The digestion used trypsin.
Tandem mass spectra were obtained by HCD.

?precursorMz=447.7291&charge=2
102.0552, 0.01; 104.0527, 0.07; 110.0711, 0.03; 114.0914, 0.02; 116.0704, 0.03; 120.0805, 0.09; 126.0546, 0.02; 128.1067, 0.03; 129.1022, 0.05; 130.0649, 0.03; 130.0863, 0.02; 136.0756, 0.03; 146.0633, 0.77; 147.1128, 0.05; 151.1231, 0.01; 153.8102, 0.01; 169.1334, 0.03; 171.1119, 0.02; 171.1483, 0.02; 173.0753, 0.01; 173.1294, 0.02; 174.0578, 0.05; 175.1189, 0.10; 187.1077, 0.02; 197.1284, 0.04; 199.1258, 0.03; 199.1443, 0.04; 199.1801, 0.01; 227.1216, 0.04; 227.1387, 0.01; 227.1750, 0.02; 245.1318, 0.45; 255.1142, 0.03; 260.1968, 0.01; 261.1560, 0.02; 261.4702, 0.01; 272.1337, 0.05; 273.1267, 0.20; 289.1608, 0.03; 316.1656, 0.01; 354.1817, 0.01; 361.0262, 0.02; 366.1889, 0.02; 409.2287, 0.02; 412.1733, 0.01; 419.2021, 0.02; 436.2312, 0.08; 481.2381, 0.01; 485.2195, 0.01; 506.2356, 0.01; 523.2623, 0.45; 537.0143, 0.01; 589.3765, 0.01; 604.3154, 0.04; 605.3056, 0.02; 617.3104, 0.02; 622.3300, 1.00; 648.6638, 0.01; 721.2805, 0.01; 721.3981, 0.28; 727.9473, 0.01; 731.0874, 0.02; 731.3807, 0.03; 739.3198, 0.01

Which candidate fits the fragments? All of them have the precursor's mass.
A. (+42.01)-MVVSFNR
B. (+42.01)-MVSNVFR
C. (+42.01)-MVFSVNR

The answer is (+42.01)-MVVSFNR, option A.

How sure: 99%
Identified fragments:
104.0527 → immonium M
120.0805 → immonium F
146.0633 → a1
171.1483 → int VV-CO
174.0578 → b1
175.1189 → y1
187.1077 → int VS
199.1443 → int VV
245.1318 → a2
255.1142 → b2-H2O
272.1337 → y2-NH3
273.1267 → b2
289.1608 → y2
354.1817 → b3-H2O
419.2021 → y3-NH3
436.2312 → y3
506.2356 → y4-NH3
523.2623 → y4
604.3154 → y5-H2O
605.3056 → y5-NH3
622.3300 → y5
721.3981 → y6